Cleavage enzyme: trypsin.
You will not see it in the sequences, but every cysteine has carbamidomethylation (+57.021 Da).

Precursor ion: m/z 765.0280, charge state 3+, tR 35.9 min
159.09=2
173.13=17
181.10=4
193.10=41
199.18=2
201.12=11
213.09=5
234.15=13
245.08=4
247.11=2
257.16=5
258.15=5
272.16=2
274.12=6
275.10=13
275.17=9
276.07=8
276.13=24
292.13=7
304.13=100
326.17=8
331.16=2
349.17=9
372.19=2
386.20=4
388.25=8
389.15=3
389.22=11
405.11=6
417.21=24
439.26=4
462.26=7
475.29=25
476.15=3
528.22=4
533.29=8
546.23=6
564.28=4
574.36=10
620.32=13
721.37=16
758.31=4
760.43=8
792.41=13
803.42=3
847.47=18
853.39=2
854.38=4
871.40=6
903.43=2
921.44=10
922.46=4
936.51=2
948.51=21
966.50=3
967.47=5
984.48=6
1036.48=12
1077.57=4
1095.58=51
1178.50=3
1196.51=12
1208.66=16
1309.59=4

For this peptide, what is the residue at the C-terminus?
Lysine, symbol K.

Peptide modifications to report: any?
No reportable modification.

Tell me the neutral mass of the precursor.
2292.062 Da = 3 × (m/z − 1.00728).

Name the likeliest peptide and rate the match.
SLANCPDLLLCDEATSALDSK, high

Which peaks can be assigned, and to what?
173.13 is a2+, 201.12 is b2+, 234.15 is y2+, 258.15 is y5-H2O++, 272.16 is b3+, 326.17 is int PDL, 331.16 is y3-H2O+, 349.17 is y3+, 386.20 is b4+, 389.15 is int LCD, 405.11 is int CDE, 439.26 is int PDLL, 462.26 is y4+, 476.15 is int CDEA, 528.22 is b5-H2O+, 533.29 is y5+, 546.23 is b5+, 620.32 is y6+, 721.37 is y7+, 758.31 is b7+, 792.41 is y8+, 853.39 is b8-H2O+, 871.40 is b8+, 903.43 is y9-H2O+, 984.48 is b9+, 1036.48 is y10+, 1178.50 is y11-H2O+, 1196.51 is y11+, 1309.59 is y12+

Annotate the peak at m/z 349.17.
The ion y3+ accounts for m/z 349.17: the last 3 residues (DSK), charge 1+.

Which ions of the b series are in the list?
b2, b3, b4, b5, b7, b8 and b9.

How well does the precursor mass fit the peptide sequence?
The deviation from the calculated m/z of 765.0277 is +0.4 ppm.

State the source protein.
Methionine import ATP-binding protein MetN (metN, O26096, Helicobacter pylori), residues 152 to 172.